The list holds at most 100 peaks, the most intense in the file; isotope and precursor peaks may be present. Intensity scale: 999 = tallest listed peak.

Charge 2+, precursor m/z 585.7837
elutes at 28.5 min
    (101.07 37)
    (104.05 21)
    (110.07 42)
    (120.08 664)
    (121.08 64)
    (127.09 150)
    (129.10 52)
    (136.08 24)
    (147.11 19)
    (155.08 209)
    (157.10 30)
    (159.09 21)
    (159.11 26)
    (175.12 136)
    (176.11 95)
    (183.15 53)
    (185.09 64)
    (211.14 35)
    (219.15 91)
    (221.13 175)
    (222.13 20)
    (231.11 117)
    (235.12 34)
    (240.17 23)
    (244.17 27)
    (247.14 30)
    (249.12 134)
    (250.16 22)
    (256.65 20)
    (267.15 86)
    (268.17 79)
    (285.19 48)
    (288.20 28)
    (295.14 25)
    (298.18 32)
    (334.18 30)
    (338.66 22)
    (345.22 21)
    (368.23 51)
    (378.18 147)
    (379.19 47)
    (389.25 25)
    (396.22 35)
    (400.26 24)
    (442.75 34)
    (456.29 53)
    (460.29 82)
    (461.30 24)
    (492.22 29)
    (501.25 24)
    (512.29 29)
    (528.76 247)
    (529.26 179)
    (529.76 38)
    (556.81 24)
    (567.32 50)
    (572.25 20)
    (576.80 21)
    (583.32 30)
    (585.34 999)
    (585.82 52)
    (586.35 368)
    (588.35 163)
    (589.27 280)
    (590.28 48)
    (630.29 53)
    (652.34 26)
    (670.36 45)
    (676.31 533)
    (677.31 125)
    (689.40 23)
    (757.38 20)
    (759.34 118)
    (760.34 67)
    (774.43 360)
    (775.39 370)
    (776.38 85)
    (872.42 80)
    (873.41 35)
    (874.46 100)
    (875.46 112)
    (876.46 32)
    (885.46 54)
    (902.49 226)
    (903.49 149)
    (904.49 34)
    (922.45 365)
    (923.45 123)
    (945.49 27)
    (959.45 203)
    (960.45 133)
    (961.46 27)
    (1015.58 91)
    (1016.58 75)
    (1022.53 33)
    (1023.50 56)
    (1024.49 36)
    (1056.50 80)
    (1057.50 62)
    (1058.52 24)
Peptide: FTFVSPGMER 0.90
Mods: none | Formula: C53H79N13O15S | Theoretical neutral mass: 1169.5539 Da | Precursor error: -0.9 ppm | Backbone bonds with an ion: 6 of 9 | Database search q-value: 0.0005 | From protein: Histidine kinase (C3Y92_15445, A0A4P6HMT6)
Annotation: 120.08 -> F immonium | 676.31 -> y6 | 922.45 -> y8 | 589.27 -> y5 | 221.13 -> a2 | 378.18 -> b3-H2O | 175.12 -> y1 | 249.12 -> b2 | 677.31 -> y6 isotope | 923.45 -> y8 isotope | 231.11 -> b2-H2O | 219.15 -> internal-FV-CO | 121.08 -> F immonium isotope | 185.09 -> internal-SP | 1023.50 -> y9 | 590.28 -> y5 isotope | 334.18 -> internal-FVS | 247.14 -> internal-FV | 157.10 -> internal-SP-CO | 492.22 -> y4 | 295.14 -> y5++ | 338.66 -> y6++ | 104.05 -> M immonium | 572.25 -> y5-NH3 | 222.13 -> a2 isotope
Another precursor seems to contribute: GPLQWQATIR/2 at m/z 585.33, with 155.08 -> b2 | 268.17 -> b3 | 288.20 -> y2 | 389.25 -> y3 | 396.22 -> b4 | 460.29 -> y4 | 588.35 -> y5 | 774.43 -> y6 | 902.49 -> y7 | 1015.58 -> y8

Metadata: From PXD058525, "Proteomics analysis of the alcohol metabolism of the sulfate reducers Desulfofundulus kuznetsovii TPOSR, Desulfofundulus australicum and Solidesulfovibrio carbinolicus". Sample conditions: material: cells; genotype: wild type; treatment: electron donor: methanol; dose: 20 mM; medium: sulfate basal medium with cobalt and vitamin B12; time: mid-exponential phase. The peptides come from proteins digested with trypsin. The spectra come from Orbitrap Exploris 480, and fragmentation was by HCD.